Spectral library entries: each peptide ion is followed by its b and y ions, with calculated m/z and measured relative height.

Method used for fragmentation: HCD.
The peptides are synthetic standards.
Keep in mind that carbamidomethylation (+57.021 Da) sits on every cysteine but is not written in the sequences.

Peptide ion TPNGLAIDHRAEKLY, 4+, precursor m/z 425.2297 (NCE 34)
182.081  78 [y1+];
199.108  17 [b2+];
295.165  31 [y2+];
306.171  10 [y7+++];
312.174  9 [y5++];
313.151  6 [b3+];
344.514  5 [y8+++];
370.172  66 [b4+];
382.208  41 [y9+++];
390.224  2 [y6++];
405.888  8 [y10+++];
423.260  9 [y3+];
458.754  100 [y7++];
483.256  25 [b5+];
506.279  16 [b14+++];
516.267  63 [y8++];
532.955  2 [y14+++];
552.303  3 [y4+];
554.293  13 [b6+];
572.809  27 [y9++];
573.804  4 [b11++];
608.328  40 [y10++];
623.340  15 [y5+];
664.870  4 [y11++];
693.380  8 [y12++];
750.402  7 [y13++];
779.441  7 [y6+];
916.500  13 [y7+];
1031.527  10 [y8+];
1144.611  3 [y9+];
1215.648  4 [y10+]

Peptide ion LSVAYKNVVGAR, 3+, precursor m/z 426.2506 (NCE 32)
175.119  50 [y1+];
201.123  36 [b2+];
201.627  2 [y4++];
246.156  5 [y2+];
300.192  3 [b3+];
303.178  77 [y3+];
371.229  3 [b4+];
372.230  44 [y7++];
402.246  69 [y4+];
453.761  37 [y8++];
489.280  68 [y9++];
501.314  33 [y5+];
516.298  2 [b10++];
534.292  2 [b5+];
538.814  39 [y10++];
582.330  57 [y11++];
615.357  100 [y6+];
662.387  2 [b6+];
743.452  38 [y7+];
776.430  8 [b7+];
875.499  3 [b8+];
906.516  19 [y8+];
977.553  18 [y9+]

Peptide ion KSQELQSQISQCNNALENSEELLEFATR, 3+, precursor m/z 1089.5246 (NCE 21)
276.167  20 [y2+];
347.204  40 [y3+];
494.272  80 [y4+];
586.320  20 [b5+];
623.315  80 [y5+];
714.378  40 [b6+];
736.399  60 [y6+];
823.384  20 [b14++];
849.483  20 [y7+];
858.902  80 [b15++];
915.444  60 [b16++];
929.469  20 [b8+];
978.525  20 [y8+];
979.965  60 [b17++];
1005.465  40 [y17++];
1036.987  40 [b18++];
1042.553  100 [b9+];
1080.503  40 [b19++];
1107.568  40 [y9+];
1113.011  60 [y19++];
1145.024  20 [b20++];
1194.600  40 [y10+];
1209.546  20 [b21++];
1257.643  40 [b11+];
1266.088  20 [b22++];
1277.098  20 [y22++];
1308.643  60 [y11+];
1322.630  40 [b23++];
1387.151  40 [b24++];
1437.686  60 [y12+];
1550.770  40 [y13+]

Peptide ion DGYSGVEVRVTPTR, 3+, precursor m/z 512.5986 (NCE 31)
173.056  2 [b2+];
175.119  2 [y1+];
336.119  3 [b3+];
414.756  6 [y7++];
474.267  1 [y4+];
479.277  6 [y8++];
528.812  4 [y9++];
557.322  35 [y10++];
573.336  2 [y5+];
600.838  100 [y11++];
682.370  12 [y12++];
710.881  3 [y13++]

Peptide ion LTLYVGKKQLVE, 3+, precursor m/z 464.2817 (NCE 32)
148.060  56 [y1+];
215.139  100 [b2+];
247.129  30 [y2+];
401.245  8 [y7++];
450.779  36 [y8++];
452.287  7 [b8++];
488.271  5 [y4+];
516.316  48 [b9++];
532.311  69 [y9++];
588.853  55 [y10++];
616.366  19 [y5+];
639.377  55 [y11++];
744.461  7 [y6+];
801.483  72 [y7+];
900.551  48 [y8+];
1031.625  7 [b9+];
1063.615  20 [y9+]

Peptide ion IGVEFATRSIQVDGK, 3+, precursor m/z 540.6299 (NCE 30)
147.113  13 [y1+];
171.113  14 [b2+];
204.134  29 [y2+];
270.181  5 [b3+];
319.161  23 [y3+];
399.224  2 [b4+];
418.230  7 [y4+];
502.280  2 [y9++];
537.801  10 [b10++];
546.288  3 [y5+];
611.333  34 [y11++];
659.372  1 [y6+];
675.854  42 [y12++];
725.388  25 [y13++];
753.899  100 [y14++];
961.510  2 [b9+];
1003.553  1 [y9+];
1074.594  2 [b10+]

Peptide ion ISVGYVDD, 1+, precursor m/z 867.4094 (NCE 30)
201.123  78 [b2+];
249.072  82 [y2+];
300.192  13 [b3+];
348.140  100 [y3+];
357.213  93 [b4+];
511.203  33 [y4+];
520.277  76 [b5+];
568.225  24 [y5+];
619.345  20 [b6+];
667.293  40 [y6+]

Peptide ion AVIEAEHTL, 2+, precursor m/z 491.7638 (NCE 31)
132.102  21 [y1+];
171.113  100 [b2+];
233.150  2 [y2+];
284.197  4 [b3+];
370.208  20 [y3+];
406.711  10 [y7++];
499.251  4 [y4+];
570.288  21 [y5+];
699.331  30 [y6+];
812.415  57 [y7+];
851.426  5 [b8+];
911.483  2 [y8+]